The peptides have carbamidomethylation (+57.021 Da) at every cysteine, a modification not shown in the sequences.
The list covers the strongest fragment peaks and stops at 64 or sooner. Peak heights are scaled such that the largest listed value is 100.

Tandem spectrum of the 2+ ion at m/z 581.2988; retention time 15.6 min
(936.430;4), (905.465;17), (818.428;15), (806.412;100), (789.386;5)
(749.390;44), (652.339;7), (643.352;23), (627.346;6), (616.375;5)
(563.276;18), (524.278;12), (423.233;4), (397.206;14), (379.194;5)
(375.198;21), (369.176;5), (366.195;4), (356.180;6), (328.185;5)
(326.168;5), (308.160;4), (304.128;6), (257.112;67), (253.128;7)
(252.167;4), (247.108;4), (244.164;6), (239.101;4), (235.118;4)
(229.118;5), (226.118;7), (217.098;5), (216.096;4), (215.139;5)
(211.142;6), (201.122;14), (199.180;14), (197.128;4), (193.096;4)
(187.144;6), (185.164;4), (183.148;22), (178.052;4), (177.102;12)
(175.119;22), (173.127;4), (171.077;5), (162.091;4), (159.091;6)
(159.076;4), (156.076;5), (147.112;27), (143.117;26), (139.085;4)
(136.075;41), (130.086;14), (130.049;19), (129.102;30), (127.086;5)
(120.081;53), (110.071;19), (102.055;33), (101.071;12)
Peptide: (fo)-VEVGPQTFTR [highly likely, 85%]
PTMs: formylation on the N-terminus | Precursor mass error: +0.4 ppm | Cleavages seen: 7 of 9 | Neutral mass: 1160.583 Da | Order not shown by the fragments: V1-E2, F8-T9
Peak identities: imm Q (101.071); imm E (102.055); imm F (120.081); y1 (175.119); PQ internal (226.118); a2 (229.118); b2-H2O (239.101); b2 (257.112); a3 (328.185); b3 (356.180); y6-H2O++ (366.195); y6++ (375.198); y3 (423.233); y4 (524.278); y5 (652.339); y6 (749.390); y7-NH3 (789.386); y7 (806.412)

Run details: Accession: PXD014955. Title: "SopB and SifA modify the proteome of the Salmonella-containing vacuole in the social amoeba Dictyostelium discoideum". Species in the dataset: Dictyostelium discoideum and Salmonella enterica subsp. enterica serovar Typhimurium str. 14028S. Conditions of this sample: fraction: gel slice 6. Digestion: trypsin. These are HCD spectra acquired on Q Exactive.